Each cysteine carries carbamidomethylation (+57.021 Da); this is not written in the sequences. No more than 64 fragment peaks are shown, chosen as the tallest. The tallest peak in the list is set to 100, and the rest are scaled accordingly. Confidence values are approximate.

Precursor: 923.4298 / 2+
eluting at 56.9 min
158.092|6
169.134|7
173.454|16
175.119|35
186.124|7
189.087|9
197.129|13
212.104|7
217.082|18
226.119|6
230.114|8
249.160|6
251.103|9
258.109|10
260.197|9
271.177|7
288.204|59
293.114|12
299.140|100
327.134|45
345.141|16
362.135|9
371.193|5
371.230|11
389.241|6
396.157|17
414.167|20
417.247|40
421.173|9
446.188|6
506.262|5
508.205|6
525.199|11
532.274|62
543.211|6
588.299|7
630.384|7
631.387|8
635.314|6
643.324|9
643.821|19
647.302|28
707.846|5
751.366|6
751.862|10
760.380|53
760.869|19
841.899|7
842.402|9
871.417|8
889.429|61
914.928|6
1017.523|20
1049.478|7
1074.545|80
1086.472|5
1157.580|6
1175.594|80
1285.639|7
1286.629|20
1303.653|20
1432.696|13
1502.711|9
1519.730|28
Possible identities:
1) YYSEQTGKEIDDEIR | very strong
Modifications: none | Elemental formula: C79H120N20O31 | Calculated mass: 1844.8428 Da | Error: +1.2 ppm | Matched intensity: 87% | Bonds covered: 14 of 14 | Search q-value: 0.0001 | From protein: ATP-dependent zinc metalloprotease FtsH (hflB, D5RDE4) | Measured neutral mass: 1844.845 Da
Fragment matches:
158.092,y1-NH3+
175.119,y1+
186.124,internal GK
189.087,internal SE-CO
212.104,internal QT-H2O
217.082,internal SE
230.114,internal QT
251.103,internal YS
258.109,internal EQ
271.177,y2-NH3+
288.204,y2+
299.140,a2+
327.134,b2+
345.141,internal SEQ
371.230,internal KEI
396.157,b3-H2O+
414.167,b3+
417.247,y3+
446.188,internal SEQT
508.205,internal YSEQ
525.199,b4-H2O+
532.274,y4+
543.211,b4+
588.299,y10++
643.324,y11-H2O++
643.821,y11-NH3++
647.302,y5+
707.846,y12-H2O++
751.366,y13-H2O++
751.862,y13-H2O++ isotope
760.380,y6+
841.899,y14++
842.402,y14++ isotope
871.417,y7-H2O+
889.429,y7+
1017.523,y8+
1074.545,y9+
1086.472,b9+
1157.580,y10-H2O+
1175.594,y10+
1285.639,y11-H2O+
1286.629,y11-NH3+
1303.653,y11+
1432.696,y12+
1502.711,y13-NH3+
1519.730,y13+

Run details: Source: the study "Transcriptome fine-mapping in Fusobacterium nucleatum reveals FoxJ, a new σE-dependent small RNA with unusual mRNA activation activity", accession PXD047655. Origin (species): Fusobacterium nucleatum subsp. nucleatum ATCC 23726. Sample conditions: strain: ATCC 23726; material: cells; genome: NZ_CP028109.1. Digestion: trypsin. Run on Orbitrap Fusion, fragmented with HCD.